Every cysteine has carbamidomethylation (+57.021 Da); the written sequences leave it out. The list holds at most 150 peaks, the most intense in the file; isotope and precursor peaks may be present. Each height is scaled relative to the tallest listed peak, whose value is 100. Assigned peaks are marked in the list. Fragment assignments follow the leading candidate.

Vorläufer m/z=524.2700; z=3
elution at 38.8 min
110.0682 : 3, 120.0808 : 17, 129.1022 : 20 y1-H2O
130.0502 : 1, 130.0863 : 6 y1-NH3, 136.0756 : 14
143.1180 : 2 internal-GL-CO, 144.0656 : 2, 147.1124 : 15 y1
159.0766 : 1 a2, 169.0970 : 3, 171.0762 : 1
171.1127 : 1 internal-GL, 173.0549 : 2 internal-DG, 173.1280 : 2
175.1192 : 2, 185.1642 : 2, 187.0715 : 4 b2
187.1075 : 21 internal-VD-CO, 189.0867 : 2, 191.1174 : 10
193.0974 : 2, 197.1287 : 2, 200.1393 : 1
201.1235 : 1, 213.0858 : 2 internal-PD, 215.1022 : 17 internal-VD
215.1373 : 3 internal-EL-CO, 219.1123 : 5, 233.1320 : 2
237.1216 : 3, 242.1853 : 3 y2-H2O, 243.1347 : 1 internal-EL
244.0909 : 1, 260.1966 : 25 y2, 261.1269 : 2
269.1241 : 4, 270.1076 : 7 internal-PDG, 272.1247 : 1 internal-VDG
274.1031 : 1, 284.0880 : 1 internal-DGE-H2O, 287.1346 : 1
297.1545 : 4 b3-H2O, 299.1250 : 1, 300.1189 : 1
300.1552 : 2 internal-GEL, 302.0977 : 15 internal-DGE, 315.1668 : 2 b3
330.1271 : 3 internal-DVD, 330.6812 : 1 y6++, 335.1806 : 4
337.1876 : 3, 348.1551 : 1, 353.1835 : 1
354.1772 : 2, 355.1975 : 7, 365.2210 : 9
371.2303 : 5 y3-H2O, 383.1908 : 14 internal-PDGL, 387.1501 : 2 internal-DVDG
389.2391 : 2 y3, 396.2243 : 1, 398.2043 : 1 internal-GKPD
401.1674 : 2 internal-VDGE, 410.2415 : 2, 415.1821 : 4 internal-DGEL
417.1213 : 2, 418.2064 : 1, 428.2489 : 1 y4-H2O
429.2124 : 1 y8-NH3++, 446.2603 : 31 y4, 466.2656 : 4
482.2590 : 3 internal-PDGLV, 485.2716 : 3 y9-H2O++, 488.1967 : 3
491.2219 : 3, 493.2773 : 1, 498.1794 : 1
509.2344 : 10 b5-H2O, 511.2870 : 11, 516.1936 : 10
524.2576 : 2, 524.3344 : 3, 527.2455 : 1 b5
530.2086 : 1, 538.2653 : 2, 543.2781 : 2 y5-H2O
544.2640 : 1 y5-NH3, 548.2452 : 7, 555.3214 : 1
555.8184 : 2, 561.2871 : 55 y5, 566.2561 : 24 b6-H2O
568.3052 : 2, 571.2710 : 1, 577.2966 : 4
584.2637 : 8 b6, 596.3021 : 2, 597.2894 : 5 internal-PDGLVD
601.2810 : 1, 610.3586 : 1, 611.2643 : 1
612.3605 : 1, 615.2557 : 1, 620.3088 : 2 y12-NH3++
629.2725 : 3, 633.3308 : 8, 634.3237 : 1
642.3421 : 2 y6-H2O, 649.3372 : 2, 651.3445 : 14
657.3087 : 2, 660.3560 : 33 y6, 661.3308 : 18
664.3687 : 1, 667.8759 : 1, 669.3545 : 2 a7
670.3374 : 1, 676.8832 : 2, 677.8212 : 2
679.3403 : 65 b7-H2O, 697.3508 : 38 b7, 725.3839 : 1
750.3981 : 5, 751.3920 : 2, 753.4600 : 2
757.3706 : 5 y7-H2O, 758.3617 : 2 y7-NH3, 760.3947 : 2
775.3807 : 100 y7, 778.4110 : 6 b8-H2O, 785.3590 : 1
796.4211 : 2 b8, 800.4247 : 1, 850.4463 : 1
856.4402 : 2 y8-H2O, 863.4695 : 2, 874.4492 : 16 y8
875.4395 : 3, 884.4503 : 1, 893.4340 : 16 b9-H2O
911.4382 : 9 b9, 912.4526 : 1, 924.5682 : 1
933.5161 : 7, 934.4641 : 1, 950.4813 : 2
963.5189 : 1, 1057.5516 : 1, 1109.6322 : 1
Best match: EGKPDGLVDVDGELK
Assignment confidence: 99%
Competing matches: nothing close
Modifications: none | Precursor mass error: -0.3 ppm | Bond coverage: 12 of 14 | Source protein: Histone deacetylase interacting domain-containing protein (SMACR_05784, A0A8S8ZG17) | Residues: 1116-1130 | Taxon: Sordaria macrospora | Measured neutral mass: 1569.788 Da | Stretches of unproven order: E1-G2, P4-D5

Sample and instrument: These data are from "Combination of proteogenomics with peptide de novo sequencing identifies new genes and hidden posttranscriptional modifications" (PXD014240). The sample under study is from Sordaria macrospora. Sample conditions: strain: R19027 (wild type); genotype: wild type; genome: PRJNA391581; material: mycelium; time: 7 days; medium: BMM liquid medium; method: trypsin digestion, pH 8. Enzyme used for proteolysis: trypsin.